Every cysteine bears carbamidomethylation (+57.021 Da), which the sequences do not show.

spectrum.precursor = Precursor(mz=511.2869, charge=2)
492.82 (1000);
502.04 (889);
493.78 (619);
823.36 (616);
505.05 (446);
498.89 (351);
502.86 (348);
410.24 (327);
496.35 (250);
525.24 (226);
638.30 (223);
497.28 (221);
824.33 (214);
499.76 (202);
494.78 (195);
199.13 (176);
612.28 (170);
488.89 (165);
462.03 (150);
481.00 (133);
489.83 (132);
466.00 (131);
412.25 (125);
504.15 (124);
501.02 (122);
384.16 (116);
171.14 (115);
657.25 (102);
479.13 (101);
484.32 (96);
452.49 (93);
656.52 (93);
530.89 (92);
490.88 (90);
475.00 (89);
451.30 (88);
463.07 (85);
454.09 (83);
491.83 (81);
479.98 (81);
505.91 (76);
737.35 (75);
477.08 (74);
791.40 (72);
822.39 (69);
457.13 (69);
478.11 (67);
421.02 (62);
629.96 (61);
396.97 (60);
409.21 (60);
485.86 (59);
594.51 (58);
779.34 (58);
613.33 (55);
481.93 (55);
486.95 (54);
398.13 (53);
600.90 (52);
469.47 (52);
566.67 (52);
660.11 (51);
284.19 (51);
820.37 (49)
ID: VVGQLDPQR[Label:13C(6)15N(4)]
Estimated confidence: high
Modifications: a heavy SILAC label on R9; Formula: C37[13C]6H74N10[15N]4O14; Theoretical neutral mass: 1020.5592 Da; Share of listed intensity explained: 32%; Source protein: Glutaminyl-peptide cyclotransferase-like protein (QPCTL, Q9NXS2); Organism: Homo sapiens; Residues whose order the peaks leave open: G3-Q4, P7-R9
Interpreted peaks:
ion	m/z
prec-H2O++	502.04
y7	823.36
y3	410.24
y4	525.24
y5	638.30
y7 isotope	824.33
b2	199.13
b6	612.28
y7++	412.25
b4	384.16
a2	171.14
b6 isotope	613.33
b8-NH3	820.37

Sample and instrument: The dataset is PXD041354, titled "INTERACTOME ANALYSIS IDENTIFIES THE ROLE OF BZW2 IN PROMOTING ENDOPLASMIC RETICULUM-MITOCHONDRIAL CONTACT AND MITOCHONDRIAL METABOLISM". The biological material was derived from Homo sapiens. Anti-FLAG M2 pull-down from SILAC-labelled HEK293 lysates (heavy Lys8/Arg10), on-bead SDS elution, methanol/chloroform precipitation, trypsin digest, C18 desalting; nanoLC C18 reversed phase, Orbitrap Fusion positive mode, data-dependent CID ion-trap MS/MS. The sample: strain: HEK293; material: cells; genotype: stable BZW2 expression; extract: anti-FLAG immunoprecipitation. enzyme=trypsin. Mass spectrometer: Orbitrap Fusion. Fragmentation method: CID. Fragment tolerance: 0.5 m/z.